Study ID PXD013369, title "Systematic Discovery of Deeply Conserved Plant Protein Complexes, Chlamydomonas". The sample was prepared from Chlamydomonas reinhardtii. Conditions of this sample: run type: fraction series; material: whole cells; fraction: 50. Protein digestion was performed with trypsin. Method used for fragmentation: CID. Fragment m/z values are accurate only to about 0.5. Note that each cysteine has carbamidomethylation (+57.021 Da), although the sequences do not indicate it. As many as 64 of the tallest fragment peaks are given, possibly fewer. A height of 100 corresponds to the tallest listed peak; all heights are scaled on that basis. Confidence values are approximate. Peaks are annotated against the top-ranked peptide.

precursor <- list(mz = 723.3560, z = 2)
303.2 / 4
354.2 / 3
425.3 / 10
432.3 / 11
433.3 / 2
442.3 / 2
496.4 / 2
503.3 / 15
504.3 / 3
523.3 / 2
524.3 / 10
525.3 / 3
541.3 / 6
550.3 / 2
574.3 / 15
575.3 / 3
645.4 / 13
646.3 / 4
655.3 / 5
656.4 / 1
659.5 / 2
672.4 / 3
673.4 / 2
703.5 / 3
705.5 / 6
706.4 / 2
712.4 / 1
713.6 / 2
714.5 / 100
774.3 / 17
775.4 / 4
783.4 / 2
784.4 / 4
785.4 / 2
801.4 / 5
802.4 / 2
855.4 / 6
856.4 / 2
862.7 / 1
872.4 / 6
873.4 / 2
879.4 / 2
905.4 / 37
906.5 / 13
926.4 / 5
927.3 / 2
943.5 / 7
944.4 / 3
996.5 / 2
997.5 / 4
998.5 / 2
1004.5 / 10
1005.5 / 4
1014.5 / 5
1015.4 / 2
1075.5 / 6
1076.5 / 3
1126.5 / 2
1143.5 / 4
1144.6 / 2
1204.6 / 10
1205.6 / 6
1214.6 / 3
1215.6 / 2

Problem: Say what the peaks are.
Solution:
303.2  y3
432.3  y4
503.3  y5
574.3  y6
645.4  y7
774.3  y8
905.4  y9
1004.5  y10
1075.5  y11
1204.6  y12
442.3  b4
541.3  b5
672.4  b6
801.4  b7
872.4  b8
943.5  b9
1014.5  b10
1143.5  b11
1214.6  b12
354.2  b3-NH3
425.3  b4-NH3
523.3  b5-H2O
524.3  b5-NH3
655.3  b6-NH3
783.4  b7-H2O
784.4  b7-NH3
855.4  b8-NH3
926.4  b9-NH3
996.5  b10-H2O
997.5  b10-NH3
714.5  parent-H2O++
433.3  y4 isotope
504.3  y5 isotope
525.3  b5-NH3 isotope
575.3  y6 isotope
646.3  y7 isotope
656.4  b6-NH3 isotope
673.4  b6 isotope
775.4  y8 isotope
785.4  b7-NH3 isotope
802.4  b7 isotope
856.4  b8-NH3 isotope
873.4  b8 isotope
906.5  y9 isotope
927.3  b9-NH3 isotope
944.4  b9 isotope
998.5  b10-NH3 isotope
1005.5  y10 isotope
1015.4  b10 isotope
1076.5  y11 isotope
1144.6  b11 isotope
1205.6  y12 isotope
1215.6  b12 isotope

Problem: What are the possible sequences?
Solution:
* QIEAVMEAAAEAGR (firm, 99%)

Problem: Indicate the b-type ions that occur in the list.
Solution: b4, b5, b6, b7, b8, b9, b10, b11 and b12.